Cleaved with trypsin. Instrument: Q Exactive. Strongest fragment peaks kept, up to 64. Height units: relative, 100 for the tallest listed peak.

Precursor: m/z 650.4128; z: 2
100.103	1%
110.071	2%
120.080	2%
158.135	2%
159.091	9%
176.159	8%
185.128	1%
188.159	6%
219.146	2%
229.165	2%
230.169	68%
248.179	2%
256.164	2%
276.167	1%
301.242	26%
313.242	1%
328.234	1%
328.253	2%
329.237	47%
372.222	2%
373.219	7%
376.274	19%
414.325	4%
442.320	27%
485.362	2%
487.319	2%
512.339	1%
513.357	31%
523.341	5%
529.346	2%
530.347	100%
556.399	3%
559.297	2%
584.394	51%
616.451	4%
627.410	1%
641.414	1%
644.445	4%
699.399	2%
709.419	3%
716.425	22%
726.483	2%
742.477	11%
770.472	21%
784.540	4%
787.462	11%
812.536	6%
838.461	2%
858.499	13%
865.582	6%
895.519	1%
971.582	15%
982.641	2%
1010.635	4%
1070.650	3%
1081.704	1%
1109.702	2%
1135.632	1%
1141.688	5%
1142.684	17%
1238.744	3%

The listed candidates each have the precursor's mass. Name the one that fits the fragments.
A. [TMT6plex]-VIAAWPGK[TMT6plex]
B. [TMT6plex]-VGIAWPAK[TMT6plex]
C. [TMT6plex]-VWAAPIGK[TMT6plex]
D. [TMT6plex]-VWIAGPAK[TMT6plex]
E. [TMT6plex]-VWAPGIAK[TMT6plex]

(A)

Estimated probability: 99%
Assignments: 159.091 W immonium, 185.128 int IA, 230.169 tag ion, 256.164 int IAA, 301.242 a1, 329.237 b1, 376.274 y1, 414.325 a2, 442.320 b2, 485.362 a3, 512.339 y3-H2O, 513.357 b3, 530.347 y3, 556.399 a4, 584.394 b4, 699.399 y4-NH3, 716.425 y4, 742.477 a5, 770.472 b5, 787.462 y5, 858.499 y6, 971.582 y7